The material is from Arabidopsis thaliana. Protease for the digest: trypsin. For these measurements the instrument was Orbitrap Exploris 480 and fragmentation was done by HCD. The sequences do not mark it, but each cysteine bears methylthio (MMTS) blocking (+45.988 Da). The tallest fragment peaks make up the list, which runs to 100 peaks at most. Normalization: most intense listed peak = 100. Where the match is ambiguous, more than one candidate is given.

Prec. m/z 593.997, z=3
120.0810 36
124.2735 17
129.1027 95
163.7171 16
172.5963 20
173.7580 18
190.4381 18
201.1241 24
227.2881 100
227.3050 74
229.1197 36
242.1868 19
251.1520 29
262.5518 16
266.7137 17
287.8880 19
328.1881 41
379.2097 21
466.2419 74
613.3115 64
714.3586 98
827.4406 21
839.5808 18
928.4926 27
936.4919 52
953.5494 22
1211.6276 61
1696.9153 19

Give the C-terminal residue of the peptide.
R, that is, arginine.

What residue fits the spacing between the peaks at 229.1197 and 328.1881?
Delta = 99.0684; match: valine (V) (residue mass 99.0684).

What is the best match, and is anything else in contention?
LDVLKPWTLTFSFGR
ID confidence: near certain
Other possibilities: -

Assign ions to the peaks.
714.3586,y6
466.2419,y4
613.3115,y5
1211.6276,y10
328.1881,b3
120.0810,F immonium
229.1197,b2
928.4926,y8
201.1241,a2
953.5494,b8
827.4406,y7
379.2097,y3
242.1868,int LK

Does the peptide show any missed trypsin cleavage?
No site was missed.

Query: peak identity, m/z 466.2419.
m/z 466.2419 is due to y4, that is, the last 4 residues (SFGR), charge 1+.

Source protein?
Fructose-bisphosphate aldolase 5, cytosolic (FBA5, O65581), residues 284 to 298.